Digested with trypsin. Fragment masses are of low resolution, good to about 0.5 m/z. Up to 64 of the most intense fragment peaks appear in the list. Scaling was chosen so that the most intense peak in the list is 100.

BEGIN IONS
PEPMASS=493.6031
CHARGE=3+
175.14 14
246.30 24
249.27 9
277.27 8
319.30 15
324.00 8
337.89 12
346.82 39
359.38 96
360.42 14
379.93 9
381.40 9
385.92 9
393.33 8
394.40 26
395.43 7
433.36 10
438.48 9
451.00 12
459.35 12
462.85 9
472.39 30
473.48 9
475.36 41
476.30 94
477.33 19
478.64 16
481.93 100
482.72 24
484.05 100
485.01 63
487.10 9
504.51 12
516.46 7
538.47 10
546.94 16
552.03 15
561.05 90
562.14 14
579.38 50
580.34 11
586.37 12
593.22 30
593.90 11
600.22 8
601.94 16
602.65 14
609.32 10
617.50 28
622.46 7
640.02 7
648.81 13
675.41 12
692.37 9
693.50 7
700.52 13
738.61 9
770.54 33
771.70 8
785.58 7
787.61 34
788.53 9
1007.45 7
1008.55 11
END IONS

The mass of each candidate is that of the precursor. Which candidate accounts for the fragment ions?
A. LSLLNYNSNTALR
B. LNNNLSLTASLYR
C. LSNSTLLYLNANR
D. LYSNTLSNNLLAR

The answer is D. Looking at matched b and y ions, we get 3 for A, 5 for B, 3 for C and 15 for D.

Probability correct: 0.99
Assigned peaks:
- 175.14: y1
- 246.30: y2
- 249.27: a2
- 277.27: b2
- 337.89: b6-H2O 2+
- 346.82: b6 2+
- 359.38: y3
- 360.42: y3 iso1
- 381.40: b7-H2O 2+
- 394.40: y7 2+
- 438.48: b8-H2O 2+
- 451.00: y8 2+
- 472.39: y4
- 473.48: y4 iso1
- 504.51: b9 2+
- 552.03: b10-H2O 2+
- 561.05: b10 2+
- 579.38: b5
- 580.34: b5 iso1
- 586.37: y5
- 601.94: y11 2+
- 617.50: b11 2+
- 700.52: y6
- 787.61: y7
- 788.53: y7 iso1